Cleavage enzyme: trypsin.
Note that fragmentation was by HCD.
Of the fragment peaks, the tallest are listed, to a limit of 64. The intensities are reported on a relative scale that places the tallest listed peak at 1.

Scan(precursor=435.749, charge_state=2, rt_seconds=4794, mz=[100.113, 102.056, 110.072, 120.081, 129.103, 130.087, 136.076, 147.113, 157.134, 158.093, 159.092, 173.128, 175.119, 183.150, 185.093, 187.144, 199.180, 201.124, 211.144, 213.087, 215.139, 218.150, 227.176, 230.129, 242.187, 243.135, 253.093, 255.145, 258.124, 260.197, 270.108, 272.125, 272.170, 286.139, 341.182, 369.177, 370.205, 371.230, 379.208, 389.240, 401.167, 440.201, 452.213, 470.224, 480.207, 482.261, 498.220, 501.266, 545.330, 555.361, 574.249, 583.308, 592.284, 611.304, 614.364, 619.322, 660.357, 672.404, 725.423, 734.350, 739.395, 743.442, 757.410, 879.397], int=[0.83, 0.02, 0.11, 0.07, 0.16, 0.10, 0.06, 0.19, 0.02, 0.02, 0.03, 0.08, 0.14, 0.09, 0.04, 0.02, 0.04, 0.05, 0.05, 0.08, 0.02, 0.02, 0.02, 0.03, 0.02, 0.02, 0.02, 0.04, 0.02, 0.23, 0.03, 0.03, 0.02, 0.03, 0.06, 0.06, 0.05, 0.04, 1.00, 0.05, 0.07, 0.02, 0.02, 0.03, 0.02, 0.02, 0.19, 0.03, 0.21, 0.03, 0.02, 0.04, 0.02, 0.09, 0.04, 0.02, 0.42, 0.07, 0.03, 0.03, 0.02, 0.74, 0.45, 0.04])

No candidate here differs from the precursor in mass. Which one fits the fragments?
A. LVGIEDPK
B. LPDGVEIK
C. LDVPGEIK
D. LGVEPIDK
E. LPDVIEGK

LPDGVEIK, labeled B.

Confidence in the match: 99%
Fragment matches:
147.113,y1
260.197,y2
389.240,y3
545.330,y5
660.357,y6
757.410,y7
379.208,y7++
211.144,b2
482.261,b5
611.304,b6
129.103,y1-H2O
130.087,y1-NH3
242.187,y2-H2O
371.230,y3-H2O
739.395,y7-H2O
370.205,y7-H2O++
183.150,a2
583.308,a6
185.093,int(PD-CO)
213.087,int(PD)
215.139,int(EI-CO)
243.135,int(EI)
270.108,int(PDG)
272.125,int(DGV)
286.139,int(GVE)
369.177,int(PDGV)
401.167,int(DGVE)
498.220,int(PDGVE)
102.056,immonium E